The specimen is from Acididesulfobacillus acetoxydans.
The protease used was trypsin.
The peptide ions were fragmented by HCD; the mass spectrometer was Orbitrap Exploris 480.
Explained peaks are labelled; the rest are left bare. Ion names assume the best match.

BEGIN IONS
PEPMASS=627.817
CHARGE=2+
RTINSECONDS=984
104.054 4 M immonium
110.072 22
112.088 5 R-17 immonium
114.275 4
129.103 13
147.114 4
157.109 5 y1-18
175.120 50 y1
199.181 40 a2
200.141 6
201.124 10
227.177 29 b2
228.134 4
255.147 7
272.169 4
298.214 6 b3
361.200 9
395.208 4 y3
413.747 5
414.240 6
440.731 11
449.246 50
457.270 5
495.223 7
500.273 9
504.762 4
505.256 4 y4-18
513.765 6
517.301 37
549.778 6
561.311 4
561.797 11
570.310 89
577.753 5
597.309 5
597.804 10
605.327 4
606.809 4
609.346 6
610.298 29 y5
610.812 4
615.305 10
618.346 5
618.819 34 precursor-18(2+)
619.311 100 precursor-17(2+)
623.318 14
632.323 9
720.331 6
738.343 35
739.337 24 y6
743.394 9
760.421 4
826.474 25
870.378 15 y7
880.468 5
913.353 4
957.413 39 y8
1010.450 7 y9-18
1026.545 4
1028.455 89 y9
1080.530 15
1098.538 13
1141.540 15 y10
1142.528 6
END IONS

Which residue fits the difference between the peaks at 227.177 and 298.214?
The gap is 71.037, which matches alanine (A), residue mass 71.037.

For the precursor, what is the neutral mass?
In daltons, 1253.619, from (m/z − 1.00728) × 2.

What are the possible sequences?
ILASMESQGYR
Reliability: 0.99

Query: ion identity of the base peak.
The ion observed at m/z 619.311 is precursor-17(2+). It represents the whole peptide after loss of ammonia.

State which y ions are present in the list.
y1, y3, y5, y6, y7, y8, y9 and y10.

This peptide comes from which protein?
Glycoside hydrolase superfamily (DEACI_0573, A0A8S0WLB4), residues 147 to 157.

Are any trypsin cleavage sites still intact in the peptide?
None.